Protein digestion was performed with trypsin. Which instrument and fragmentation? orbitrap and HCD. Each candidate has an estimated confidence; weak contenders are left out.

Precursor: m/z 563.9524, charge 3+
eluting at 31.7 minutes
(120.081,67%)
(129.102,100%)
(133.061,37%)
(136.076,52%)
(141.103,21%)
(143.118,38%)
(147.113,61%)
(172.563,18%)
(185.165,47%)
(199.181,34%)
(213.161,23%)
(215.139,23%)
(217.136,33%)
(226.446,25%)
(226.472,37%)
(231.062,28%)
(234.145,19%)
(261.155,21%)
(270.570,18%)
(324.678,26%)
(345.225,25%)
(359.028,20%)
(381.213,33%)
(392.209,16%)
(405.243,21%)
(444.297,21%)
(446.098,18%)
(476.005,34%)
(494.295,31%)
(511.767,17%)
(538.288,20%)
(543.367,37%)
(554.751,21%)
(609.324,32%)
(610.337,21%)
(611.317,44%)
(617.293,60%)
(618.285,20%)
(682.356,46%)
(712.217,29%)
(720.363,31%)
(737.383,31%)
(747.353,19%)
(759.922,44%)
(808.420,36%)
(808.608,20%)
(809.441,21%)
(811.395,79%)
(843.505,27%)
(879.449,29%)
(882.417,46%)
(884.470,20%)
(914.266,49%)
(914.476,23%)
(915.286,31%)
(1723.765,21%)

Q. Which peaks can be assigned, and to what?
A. y(1) +K (147.113); y(2) +S (234.145); y(3) +F (381.213); y(4) +I (494.295); y(5) +D (609.324); y(6) +Q (737.383); y(7) +A (808.420); y(8) +A (879.449); b(5) (611.317); b(6) +A (682.356); b(7) +E (811.395); y(1)-H2O (129.102); y(6)-NH3 (720.363); a(2) (215.139); imm. F (120.081)

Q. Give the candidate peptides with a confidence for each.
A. IERPDAEAAQDIFSK - confident

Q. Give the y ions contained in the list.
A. y1, y2, y3, y4, y5, y6, y7 and y8.

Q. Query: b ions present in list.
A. b5, b6 and b7.